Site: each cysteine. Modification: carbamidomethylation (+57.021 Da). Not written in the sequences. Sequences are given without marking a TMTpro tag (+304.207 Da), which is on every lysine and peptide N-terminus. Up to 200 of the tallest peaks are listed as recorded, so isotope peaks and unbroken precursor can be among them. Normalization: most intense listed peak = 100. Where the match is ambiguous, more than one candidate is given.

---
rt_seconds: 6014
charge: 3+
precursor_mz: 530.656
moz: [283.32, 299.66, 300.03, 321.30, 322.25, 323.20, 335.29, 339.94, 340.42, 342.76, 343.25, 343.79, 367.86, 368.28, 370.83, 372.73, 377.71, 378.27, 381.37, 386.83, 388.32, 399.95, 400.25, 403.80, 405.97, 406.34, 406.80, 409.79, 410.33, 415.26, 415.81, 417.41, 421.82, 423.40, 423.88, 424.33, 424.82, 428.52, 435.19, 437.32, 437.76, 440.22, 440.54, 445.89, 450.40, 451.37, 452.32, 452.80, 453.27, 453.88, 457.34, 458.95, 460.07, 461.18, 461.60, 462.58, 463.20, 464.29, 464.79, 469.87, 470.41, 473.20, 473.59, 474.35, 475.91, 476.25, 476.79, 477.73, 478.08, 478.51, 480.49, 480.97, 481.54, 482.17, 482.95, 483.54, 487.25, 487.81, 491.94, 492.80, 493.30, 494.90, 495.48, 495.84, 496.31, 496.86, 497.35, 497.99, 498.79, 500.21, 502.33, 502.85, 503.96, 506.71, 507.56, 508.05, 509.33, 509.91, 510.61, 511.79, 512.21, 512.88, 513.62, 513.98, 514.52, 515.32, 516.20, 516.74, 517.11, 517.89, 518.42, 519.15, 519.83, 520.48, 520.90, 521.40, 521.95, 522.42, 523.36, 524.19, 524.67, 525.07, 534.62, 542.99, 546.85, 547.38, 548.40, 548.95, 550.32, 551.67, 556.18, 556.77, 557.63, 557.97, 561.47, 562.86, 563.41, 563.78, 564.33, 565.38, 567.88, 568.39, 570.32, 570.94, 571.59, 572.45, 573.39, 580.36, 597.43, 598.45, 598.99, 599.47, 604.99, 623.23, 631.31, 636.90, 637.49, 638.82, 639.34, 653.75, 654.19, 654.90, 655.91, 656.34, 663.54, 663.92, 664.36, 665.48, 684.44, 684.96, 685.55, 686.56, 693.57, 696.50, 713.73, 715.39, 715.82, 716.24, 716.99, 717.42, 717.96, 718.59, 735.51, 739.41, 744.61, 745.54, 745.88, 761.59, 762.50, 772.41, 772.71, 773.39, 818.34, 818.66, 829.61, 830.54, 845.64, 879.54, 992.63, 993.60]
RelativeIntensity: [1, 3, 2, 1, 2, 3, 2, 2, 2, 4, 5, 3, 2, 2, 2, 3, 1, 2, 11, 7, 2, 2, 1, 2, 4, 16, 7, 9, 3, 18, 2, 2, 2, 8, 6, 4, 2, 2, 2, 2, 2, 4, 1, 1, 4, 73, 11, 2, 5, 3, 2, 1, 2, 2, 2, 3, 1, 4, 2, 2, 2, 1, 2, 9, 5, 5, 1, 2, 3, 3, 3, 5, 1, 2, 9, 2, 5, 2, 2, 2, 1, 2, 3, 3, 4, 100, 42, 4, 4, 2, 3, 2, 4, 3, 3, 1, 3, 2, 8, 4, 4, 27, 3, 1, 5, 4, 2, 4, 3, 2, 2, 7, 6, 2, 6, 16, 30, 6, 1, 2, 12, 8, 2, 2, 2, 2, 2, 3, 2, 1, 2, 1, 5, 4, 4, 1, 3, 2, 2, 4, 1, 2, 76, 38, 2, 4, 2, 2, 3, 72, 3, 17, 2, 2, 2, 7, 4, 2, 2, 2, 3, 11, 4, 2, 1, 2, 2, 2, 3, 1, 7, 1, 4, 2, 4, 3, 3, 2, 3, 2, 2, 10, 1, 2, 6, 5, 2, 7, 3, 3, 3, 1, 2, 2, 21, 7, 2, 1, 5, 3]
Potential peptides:
  PAVLSGYFK 99%
Calculated mass: 1588.9474 Da | Intensity explained: 40% | Bond coverage: 6 of 8 | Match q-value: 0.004 | Neutral mass: 1588.946 Da | Residues whose order the peaks leave open: P1-V3
What each peak is: 451.37 y1; 598.45 y2; 761.59 y3; 381.37 y3(2+); 409.79 y4(2+); 572.45 b3; 685.55 b4; 829.61 b6; 415.26 b6(2+); 992.63 b7; 496.86 b7(2+); 570.32 b8(2+); 406.34 b6-H2O(2+); 524.67 p-H2O(3+); 452.32 y1 iso1; 686.56 b4 iso1; 762.50 y3 iso1; 830.54 b6 iso1; 993.60 b7 iso1

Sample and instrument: The sample was prepared from Homo sapiens. Recorded for this sample: material: cultured cells; extract: OOPS interface (RNA-bound proteins); mixed conditions: mesothelioma patient-derived cell lines 7T, 8T, 13T and healthy primary control cells. Digestion: trypsin. Setup: Orbitrap Fusion Lumos, CID. Fragment tolerance: 0.5 m/z.